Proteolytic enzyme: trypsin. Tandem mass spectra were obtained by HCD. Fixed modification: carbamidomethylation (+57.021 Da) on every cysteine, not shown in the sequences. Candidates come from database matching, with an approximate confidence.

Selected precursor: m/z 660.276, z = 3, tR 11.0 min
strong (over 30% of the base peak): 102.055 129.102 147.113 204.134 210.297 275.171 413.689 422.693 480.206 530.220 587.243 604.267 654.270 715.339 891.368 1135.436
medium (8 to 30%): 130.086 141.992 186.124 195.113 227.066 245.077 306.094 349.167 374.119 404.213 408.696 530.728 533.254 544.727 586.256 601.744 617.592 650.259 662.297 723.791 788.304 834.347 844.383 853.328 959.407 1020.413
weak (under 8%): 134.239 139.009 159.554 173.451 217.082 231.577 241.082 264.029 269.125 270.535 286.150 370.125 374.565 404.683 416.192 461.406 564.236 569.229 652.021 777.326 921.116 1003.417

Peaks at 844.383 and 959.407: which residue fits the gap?
The gap equals 115.024 and corresponds to aspartate (D), which has a residue mass of 115.027.

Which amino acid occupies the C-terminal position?
Lysine, written K.

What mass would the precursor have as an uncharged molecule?
From (m/z − 1.00728) × 3 we get 1977.806 Da.

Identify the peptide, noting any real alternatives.
EREDGKEDEGGN[Deamidated]EEEAGK
Reliability: 0.99

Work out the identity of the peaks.
891.368 y9; 204.134 y2; 129.102 y1-H2O; 275.171 y3; 530.220 b4; 413.689 b7-H2O 2+; 102.055 a1; 715.339 b6; 587.243 b5; 1135.436 y11; 147.113 y1; 654.270 parent-H2O 3+; 422.693 b7 2+; 480.206 b8 2+; 130.086 y1-NH3; 404.213 y4; 834.347 y8; 245.077 internal ED; 1020.413 y10; 788.304 b14 2+; 186.124 y2-H2O; 533.254 y5; 544.727 b9 2+; 959.407 b8; 227.066 internal ED-H2O; 349.167 b6-H2O 2+; 662.297 y6; 650.259 b12-H2O 2+; 844.383 b7; 601.744 b11 2+; 374.119 internal EDE; 777.326 y7; 286.150 b2; 217.082 internal ED-CO; 564.236 b10-H2O 2+; 569.229 b5-H2O; 269.125 b2-NH3

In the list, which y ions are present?
y1, y2, y3, y4, y5, y6, y7, y8, y9, y10 and y11.

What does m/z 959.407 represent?
Peak at m/z 959.407, assigned b8: the first 8 residues (EREDGKED), charge 1+.